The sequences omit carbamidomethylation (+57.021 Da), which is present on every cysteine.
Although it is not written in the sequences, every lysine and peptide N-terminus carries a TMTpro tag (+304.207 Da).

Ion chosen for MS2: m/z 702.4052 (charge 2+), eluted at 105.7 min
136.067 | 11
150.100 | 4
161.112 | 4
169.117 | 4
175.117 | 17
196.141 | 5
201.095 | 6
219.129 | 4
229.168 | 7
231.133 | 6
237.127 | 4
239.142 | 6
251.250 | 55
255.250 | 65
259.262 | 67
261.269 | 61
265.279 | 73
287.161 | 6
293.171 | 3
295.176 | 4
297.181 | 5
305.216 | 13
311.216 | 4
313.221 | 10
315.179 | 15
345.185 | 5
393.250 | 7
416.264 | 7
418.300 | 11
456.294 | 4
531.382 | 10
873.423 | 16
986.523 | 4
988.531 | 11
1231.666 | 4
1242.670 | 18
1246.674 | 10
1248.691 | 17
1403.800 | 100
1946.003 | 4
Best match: LLPMNDQIR (prob. 90%)
Intensity explained: 28% | Bonds covered: 4 of 8 | Neutral mass: 1402.796 Da | Order not shown by the fragments: P3-D6, Q7-I8
What each peak is:
175.117,y1
305.216,cleaved tag
416.264,y3
418.300,b1
531.382,b2
873.423,y7
986.523,y8
988.531,b6
1403.800,prec

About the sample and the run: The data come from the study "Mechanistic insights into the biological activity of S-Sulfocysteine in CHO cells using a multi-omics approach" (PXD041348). The sample was prepared from Cricetulus griseus. Sample conditions: run type: fraction series; strain: CHO-K1 GS; material: cells; extract: tryptic peptides, high pH reversed-phase fraction; fraction: fraction 3. Protease: trypsin. The spectra were recorded on timsTOF Pro.